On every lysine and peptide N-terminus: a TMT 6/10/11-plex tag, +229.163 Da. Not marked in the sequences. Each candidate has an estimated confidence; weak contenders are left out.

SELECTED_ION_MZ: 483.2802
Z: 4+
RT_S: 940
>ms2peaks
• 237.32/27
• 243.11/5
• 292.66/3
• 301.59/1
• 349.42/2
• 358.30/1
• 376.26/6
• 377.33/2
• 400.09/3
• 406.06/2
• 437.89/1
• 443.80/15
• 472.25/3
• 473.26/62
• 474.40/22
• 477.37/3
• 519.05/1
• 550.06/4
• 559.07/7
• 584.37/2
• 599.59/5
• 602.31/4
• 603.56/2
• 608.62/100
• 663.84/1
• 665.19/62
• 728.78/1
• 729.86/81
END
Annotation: {"608.62": "b9++", "729.86": "b11++", "665.19": "b10++", "473.26": "y2", "237.32": "y2++", "474.40": "y2 13C", "559.07": "b8++", "376.26": "y1", "602.31": "y3", "377.33": "y1 13C"}
Proposed peptide: RTPNETTSVLEPK (firm, 99%)
PTMs: only the fixed ones; Chemical formula: C78[13C]8H146N20[15N]2O27; Backbone bonds with an ion: 5 of 12; Species: Homo sapiens; Observed mass: 1929.092 Da; Order not shown by the fragments: R1-S8

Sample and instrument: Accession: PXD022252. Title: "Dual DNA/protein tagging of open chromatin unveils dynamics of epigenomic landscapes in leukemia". This one is from Homo sapiens. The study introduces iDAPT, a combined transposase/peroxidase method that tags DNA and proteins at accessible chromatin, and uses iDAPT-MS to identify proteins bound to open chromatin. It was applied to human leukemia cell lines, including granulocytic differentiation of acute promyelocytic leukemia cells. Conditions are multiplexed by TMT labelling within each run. Sample details: material: nuclear lysate; extract: streptavidin enrichment of biotin-tagged chromatin proteins. The enzyme used for digestion was trypsin. Measured on LTQ Orbitrap (CID). Low-resolution MS/MS; allow 0.5 m/z on fragment masses.